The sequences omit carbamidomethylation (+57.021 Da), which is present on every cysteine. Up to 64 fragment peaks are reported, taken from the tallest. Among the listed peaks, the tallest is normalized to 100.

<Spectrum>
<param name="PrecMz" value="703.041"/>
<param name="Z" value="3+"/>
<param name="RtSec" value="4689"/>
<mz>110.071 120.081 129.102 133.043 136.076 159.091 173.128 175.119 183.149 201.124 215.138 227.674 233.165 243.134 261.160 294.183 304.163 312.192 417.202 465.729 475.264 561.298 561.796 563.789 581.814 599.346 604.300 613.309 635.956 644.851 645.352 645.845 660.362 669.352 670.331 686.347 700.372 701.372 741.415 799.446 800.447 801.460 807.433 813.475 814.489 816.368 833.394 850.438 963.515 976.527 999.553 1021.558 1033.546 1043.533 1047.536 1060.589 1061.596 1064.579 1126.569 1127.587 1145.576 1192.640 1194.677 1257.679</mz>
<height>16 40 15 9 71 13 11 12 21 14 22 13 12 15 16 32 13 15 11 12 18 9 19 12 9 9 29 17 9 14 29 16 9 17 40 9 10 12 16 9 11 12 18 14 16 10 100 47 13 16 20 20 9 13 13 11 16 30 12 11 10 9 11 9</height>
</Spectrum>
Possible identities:
#1 HSQFIGYPITLFVEK[+43.0058]ER (90%)
Chemical formula: C98H147N25O27 | Monoisotopic mass: 2106.0898 Da | Intensity explained: 57% | Bond coverage: 11 of 16 | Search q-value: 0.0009 | Source protein: Heat shock protein HSP 90-alpha (HSP90AA1, P07900) | Taxon: Homo sapiens | Precursor neutral mass: 2106.101 Da
Fragment assignments:
b7+	833.394
imm. Y	136.076
y6+	850.438
imm. F	120.081
b6+	670.331
int(PIT-H2O)	294.183
y8+	1064.579
y4+	604.300
int(IT)	215.138
y3+	475.264
b5+	613.309
int(FI)	261.160
imm. H	110.071
y16-H2O++	976.527
int(PIT)	312.192
y8-NH3+	1047.536
b9+	1043.533
y7+	963.515
y2+	304.163
b8++	465.729
int(FI-CO)	233.165
b10-H2O++	563.789
b10-H2O+	1126.569
y1+	175.119
b7++	417.202
b7-NH3+	816.368
y5-NH3+	686.347
b11+	1257.679

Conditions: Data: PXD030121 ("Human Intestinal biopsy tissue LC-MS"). This one is from Homo sapiens. Experimental condition: material: colon biopsy tissue; clinical group: severe ulcerative colitis; treatment: none (no infliximab history). Proteins were cut into peptides with trypsin. Spectra were recorded on Orbitrap Exploris 480 using HCD fragmentation.